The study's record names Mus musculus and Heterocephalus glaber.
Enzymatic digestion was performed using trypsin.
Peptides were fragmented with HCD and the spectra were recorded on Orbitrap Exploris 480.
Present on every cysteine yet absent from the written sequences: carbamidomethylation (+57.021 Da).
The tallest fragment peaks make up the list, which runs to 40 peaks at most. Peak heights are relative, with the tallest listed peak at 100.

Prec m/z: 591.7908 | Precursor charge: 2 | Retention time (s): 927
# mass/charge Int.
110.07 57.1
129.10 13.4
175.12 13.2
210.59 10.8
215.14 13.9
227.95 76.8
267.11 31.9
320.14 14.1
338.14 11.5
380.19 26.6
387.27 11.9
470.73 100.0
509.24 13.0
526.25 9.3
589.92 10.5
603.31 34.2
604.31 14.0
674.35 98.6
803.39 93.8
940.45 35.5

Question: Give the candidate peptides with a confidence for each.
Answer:
1. LEHEAGEIER (near certain, 99%)

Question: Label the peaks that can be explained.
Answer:
| m/z | ion |
|---|---|
| 175.12 | y1 |
| 603.31 | y5 |
| 674.35 | y6 |
| 803.39 | y7 |
| 940.45 | y8 |
| 470.73 | y8++ |
| 380.19 | b3 |
| 509.24 | b4 |
| 526.25 | y9-H2O++ |
| 215.14 | a2 |
| 267.11 | int. EH |
| 110.07 | immonium H |

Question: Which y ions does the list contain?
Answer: y1, y5, y6, y7 and y8.